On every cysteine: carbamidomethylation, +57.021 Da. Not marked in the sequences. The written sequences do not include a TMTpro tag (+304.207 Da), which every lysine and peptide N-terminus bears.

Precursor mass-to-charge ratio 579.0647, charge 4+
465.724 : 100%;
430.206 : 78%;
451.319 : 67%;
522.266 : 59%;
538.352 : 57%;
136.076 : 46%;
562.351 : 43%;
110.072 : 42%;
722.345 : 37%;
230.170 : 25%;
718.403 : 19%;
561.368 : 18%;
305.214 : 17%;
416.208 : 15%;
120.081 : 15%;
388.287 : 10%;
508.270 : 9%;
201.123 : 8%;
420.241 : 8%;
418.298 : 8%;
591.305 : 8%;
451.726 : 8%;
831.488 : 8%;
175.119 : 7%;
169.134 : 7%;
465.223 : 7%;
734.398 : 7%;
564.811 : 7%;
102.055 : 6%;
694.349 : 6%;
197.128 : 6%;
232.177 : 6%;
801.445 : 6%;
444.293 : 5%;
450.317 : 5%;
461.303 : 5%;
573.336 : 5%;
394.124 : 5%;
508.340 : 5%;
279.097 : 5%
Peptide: DNGMHALIIYDDLSK
ID confidence: very strong, 99%
Lower-ranked matches: -
PTMs: only the fixed ones
Theoretical neutral mass: 2312.2332 Da
Intensity explained: 68%
Observed mass: 2312.230 Da
Residues whose order the peaks leave open: N2-G3, I8-L13
Peak labels: y1 = 451.319 | y2 = 538.352 | b1 = 420.241 | b3 = 591.305 | b4 = 722.345 | b5++ = 430.206 | b6++ = 465.724 | b7++ = 522.266 | a4 = 694.349 | internal LS = 201.123 | internal YD = 279.097 | internal YDD = 394.124 | imm H = 110.072 | imm Y = 136.076 | whole tag = 305.214

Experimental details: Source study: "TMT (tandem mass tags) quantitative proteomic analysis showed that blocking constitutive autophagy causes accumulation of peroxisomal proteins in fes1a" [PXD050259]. The material is from Arabidopsis thaliana. The sample: material: seedlings; medium: MS solid medium. For digestion, trypsin was used. MS2 spectra: HCD, acquired on Q Exactive HF.